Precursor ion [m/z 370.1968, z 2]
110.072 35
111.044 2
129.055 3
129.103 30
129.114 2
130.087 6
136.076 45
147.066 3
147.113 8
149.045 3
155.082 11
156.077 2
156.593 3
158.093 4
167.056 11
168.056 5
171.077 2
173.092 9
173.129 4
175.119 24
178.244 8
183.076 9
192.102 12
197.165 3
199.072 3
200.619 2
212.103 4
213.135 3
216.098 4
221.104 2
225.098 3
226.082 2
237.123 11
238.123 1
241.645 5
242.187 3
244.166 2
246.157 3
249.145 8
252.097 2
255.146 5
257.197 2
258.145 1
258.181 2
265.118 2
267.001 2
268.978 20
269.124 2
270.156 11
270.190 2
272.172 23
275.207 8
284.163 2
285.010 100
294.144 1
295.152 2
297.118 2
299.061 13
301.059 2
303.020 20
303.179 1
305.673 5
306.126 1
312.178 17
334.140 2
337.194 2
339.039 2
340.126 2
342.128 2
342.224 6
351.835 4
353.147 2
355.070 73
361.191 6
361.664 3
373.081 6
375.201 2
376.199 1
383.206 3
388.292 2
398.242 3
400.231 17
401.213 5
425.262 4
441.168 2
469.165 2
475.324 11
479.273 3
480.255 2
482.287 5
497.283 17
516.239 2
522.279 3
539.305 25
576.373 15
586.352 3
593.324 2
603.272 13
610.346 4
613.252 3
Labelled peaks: H immonium 110.072; R immonium 129.114; y1-NH3 158.093; a2 173.092; y1 175.119; b2-H2O 183.076; y4++ 241.645; y5++ 270.156; y2-NH3 295.152; b4-H2O 297.118; y6++ 305.673; y2 312.178; precursor-H2O++ 361.191; y3 425.262; y4 482.287; y5-NH3 522.279; y5 539.305; y6 610.346
Top candidate: EAGGLHR (high)
Modified residues: none
Molecular formula: C30H50N12O10
Theoretical neutral mass: 738.3773 Da
Mass error: +2.4 ppm
Explained intensity: 21%
Cleavages seen: 6 of 6
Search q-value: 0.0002
Precursor neutral mass: 738.379 Da
Residues whose order the peaks leave open: none

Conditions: The sample is from Moorella thermoacetica ATCC 39073. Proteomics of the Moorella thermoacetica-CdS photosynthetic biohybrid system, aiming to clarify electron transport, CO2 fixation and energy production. Conditions of this sample: strain: ATCC 39073. The digestion used trypsin. Fragmentation was carried out by HCD, with Orbitrap Fusion Lumos as the instrument.